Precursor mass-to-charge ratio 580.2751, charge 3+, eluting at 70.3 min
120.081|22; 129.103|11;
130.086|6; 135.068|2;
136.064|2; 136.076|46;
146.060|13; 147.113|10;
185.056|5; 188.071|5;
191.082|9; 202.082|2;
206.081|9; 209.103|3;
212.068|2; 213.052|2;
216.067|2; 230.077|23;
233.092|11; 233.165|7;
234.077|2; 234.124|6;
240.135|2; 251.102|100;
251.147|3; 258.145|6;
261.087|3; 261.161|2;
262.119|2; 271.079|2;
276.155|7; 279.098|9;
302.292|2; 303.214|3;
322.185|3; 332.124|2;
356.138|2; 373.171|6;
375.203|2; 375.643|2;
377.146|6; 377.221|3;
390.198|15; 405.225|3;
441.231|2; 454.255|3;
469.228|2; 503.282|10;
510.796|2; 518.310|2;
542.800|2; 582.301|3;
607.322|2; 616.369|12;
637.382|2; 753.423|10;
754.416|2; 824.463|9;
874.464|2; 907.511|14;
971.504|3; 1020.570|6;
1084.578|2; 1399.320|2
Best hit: DYDNFLM[+15.9949]AHLINEK (confidence 0.99)
Modifications: oxidation on M7 | Chemical formula: C77H115N19O25S | Intensity explained: 75% | Bond coverage: 10 of 13 | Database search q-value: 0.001 | Cleavage: one end was not made by the enzyme | Order not shown by the fragments: D1-Y2, D3-F5
Annotated peaks:
y1 +K: 147.113
y2 +E: 276.155
y3 +N: 390.198
y4 +I: 503.282
y5 +L: 616.369
y6 +H: 753.423
y6++: 377.221
y7 +A: 824.463
y8 +M[+15.9949]: 971.504
y9 +L: 1084.578
y9++: 542.800
b2 +DY: 279.098
y1-H2O: 129.103
y1-NH3: 130.086
y2-H2O: 258.145
y3-NH3: 373.171
y9-CH4SO++: 510.796
y10-H2O++: 607.322
b2-H2O: 261.087
a2: 251.102
int DN-CO: 202.082
int AH: 209.103
int DN: 230.077
int FL-CO: 233.165
int NF-CO: 234.124
int FL: 261.161
int NF: 262.119
int AHL: 322.185
int M[+15.9949]AH: 356.138
int NFL: 375.203
int DNF: 377.146
imm F: 120.081
imm Y: 136.076

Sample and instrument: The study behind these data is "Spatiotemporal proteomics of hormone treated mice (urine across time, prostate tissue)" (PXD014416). The sample under study is from Mus musculus. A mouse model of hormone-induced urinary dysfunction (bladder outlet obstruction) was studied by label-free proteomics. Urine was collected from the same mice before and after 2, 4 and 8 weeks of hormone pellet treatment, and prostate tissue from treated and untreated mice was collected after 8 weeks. The sample: material: urine; treatment: untreated (before hormone pellet); time: 0 weeks. Digestion was done with trypsin. How were the spectra acquired? On Q Exactive, using HCD.